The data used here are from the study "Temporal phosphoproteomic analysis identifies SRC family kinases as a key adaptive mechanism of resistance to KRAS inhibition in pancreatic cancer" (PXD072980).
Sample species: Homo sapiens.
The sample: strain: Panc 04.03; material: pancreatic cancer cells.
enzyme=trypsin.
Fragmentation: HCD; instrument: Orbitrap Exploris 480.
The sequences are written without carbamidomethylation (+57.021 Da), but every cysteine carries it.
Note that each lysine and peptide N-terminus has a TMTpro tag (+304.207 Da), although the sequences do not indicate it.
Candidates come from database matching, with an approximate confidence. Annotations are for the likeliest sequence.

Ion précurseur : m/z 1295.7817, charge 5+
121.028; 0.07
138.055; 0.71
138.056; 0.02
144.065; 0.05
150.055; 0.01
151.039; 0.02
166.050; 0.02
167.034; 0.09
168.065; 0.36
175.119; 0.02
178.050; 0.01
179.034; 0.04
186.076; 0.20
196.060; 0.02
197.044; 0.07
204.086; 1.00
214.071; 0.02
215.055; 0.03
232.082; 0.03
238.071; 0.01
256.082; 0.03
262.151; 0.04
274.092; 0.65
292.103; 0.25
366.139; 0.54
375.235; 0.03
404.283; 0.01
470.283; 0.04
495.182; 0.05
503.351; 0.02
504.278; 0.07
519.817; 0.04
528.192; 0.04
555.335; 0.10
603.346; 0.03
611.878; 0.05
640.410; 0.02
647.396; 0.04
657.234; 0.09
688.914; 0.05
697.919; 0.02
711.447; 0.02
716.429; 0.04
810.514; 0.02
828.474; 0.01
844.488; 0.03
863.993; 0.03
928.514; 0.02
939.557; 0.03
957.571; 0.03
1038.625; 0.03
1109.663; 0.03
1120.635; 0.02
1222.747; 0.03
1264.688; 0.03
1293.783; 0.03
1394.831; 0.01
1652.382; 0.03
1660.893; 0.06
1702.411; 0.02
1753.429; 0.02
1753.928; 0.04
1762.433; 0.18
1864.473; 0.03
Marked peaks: oxonium HexNAc fragment = 138.055, oxonium HexNAc fragment = 144.065, oxonium HexNAc-2H2O = 168.065, y1 = 175.119, oxonium HexNAc-H2O = 186.076, oxonium HexNAc = 204.086, y2 = 262.151, oxonium NeuAc-H2O = 274.092, oxonium NeuAc = 292.103, oxonium HexHexNAc = 366.139, y3 = 375.235, b1 = 404.283, b6²⁺ = 470.283, b2 = 503.351, y4 = 504.278, b7²⁺ = 519.817, oxonium Hex2HexNAc = 528.192, b8²⁺ = 555.335, y5 = 603.346, b9²⁺ = 611.878, b3 = 640.410, b10²⁺ = 647.396, oxonium HexHexNAcNeuAc = 657.234, b11-H2O²⁺ = 688.914, b11²⁺ = 697.919, b4 = 711.447, y6 = 716.429, b5 = 810.514, b13²⁺ = 828.474, y7 = 844.488, b14²⁺ = 863.993, b15²⁺ = 928.514, b6 = 939.557, y8 = 957.571, b7 = 1038.625, b8 = 1109.663, y9 = 1120.635, b9 = 1222.747, y11 = 1264.688, b10 = 1293.783, b11 = 1394.831, Y0²⁺ = 1660.893, Y1²⁺ = 1762.433
Possible peptides:
* VVHAVEVALATFNAESN(HexNAc5Hex6NeuAc4)GSYLQLVEISR isolated at M+2 (prob. 0.90)
Mods: an N-glycan of composition HexNAc5Hex6NeuAc4 on N17 | Chemical formula: C262[13C]7H432N46[15N]2O133 | Explained intensity: 88% | Protein's organism: Bos taurus | Order taken from the database: F12-N13, S16-N17, G18-S19